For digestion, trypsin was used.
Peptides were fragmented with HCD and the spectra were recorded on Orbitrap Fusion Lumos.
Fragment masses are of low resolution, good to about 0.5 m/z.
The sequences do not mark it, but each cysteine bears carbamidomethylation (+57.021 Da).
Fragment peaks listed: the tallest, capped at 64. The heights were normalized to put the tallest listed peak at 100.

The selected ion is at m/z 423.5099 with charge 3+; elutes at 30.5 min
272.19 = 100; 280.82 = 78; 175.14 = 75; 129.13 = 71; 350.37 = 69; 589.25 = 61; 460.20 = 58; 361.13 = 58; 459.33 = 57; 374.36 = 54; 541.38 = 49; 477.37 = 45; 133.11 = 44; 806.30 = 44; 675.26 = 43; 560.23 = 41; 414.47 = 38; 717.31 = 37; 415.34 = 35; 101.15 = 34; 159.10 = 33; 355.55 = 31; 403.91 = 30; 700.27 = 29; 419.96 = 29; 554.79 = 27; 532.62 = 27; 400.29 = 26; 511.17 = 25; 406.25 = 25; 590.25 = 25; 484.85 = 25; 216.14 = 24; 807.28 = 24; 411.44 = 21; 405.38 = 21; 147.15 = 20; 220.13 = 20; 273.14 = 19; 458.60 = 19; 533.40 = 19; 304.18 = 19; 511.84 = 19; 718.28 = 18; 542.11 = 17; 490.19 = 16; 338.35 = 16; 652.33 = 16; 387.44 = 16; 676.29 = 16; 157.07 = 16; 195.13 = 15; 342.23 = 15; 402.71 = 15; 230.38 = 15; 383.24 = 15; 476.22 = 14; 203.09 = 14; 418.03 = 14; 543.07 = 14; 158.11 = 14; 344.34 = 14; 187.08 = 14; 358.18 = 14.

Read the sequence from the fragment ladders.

With a charge of 3+, the precursor at m/z 423.5099 amounts to 1267.508 Da as a neutral molecule.

y ions: C-terminus first, starting mass water plus a proton (19.018):
y1 175.14: +156.12 = R
y2 272.19: +97.05 = P
y3 400.29: +128.10 = K/Q
y4 560.23: +159.94 = C(+57.02)
y5 675.26: +115.03 = D
y6 806.30: +131.04 = M
Gap between the last y ion and the whole peptide (MH+): 462.22 = a gap, not read here

That gives [gap 462.22]MDC(K/Q)PR; these steps do not settle the rest.

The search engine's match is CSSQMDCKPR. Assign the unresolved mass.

The gap of 462.22 is C(cam)SSQ, calculated 462.153.
The whole peptide comes to 1267.511 Da, against 1267.508 measured.

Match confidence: 0.99
Ion assignments: 272.19 is y2, 280.82 is y4(2+), 175.14 is y1, 806.30 is y6, 675.26 is y5, 560.23 is y4, 355.55 is b6(2+), 403.91 is y6(2+), 554.79 is y9(2+), 400.29 is y3, 511.17 is y8(2+), 807.28 is y6 13C, 490.19 is b8-18(2+), 338.35 is y5(2+), 676.29 is y5 13C, 157.07 is y1-18